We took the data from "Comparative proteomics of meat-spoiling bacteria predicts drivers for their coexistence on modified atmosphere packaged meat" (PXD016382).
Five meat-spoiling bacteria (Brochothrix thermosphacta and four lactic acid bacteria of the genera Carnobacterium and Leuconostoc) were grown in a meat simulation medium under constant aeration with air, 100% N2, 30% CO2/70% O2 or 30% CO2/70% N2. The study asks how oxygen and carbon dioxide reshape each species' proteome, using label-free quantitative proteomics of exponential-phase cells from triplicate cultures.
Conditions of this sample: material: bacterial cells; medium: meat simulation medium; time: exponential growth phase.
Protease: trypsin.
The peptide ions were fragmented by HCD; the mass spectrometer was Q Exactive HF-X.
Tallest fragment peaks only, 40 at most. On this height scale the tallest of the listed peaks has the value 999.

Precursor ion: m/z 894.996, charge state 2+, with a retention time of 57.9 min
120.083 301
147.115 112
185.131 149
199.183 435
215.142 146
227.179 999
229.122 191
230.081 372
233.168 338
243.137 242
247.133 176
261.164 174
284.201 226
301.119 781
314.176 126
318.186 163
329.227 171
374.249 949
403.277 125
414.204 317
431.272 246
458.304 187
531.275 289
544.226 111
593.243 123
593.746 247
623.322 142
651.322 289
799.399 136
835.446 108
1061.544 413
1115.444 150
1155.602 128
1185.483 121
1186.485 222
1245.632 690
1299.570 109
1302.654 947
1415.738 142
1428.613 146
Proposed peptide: LIFIGPSPEAISQMGTK
Probability correct: 0.99
Elemental formula: C81H133N19O24S
Monoisotopic mass: 1787.9492 Da
Bonds covered: 8 of 16
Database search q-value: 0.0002
Protein match: Biotin carboxylase (accC, A0A2X0Q9Z0)
Protein positions: 100-116
Observed mass: 1787.977 Da
What each peak is:
mz,ion
147.115,y1
651.322,y6
835.446,y8
1061.544,y10
531.275,y10²⁺
1245.632,y12
623.322,y12²⁺
1302.654,y13
1415.738,y14
227.179,b2
374.249,b3
199.183,a2
185.131,internal AI
233.168,internal IF-CO
261.164,internal IF
314.176,internal EAI
318.186,internal FIG
431.272,internal IFIG
120.083,immonium F
Likely interfering peptide: NDAIILNFANPDMVGHSGMVEPTIK, 3+, precursor 895.13. Ions: b2 230.081, b3 301.119, b4 414.204, y4 458.304, y11 1155.602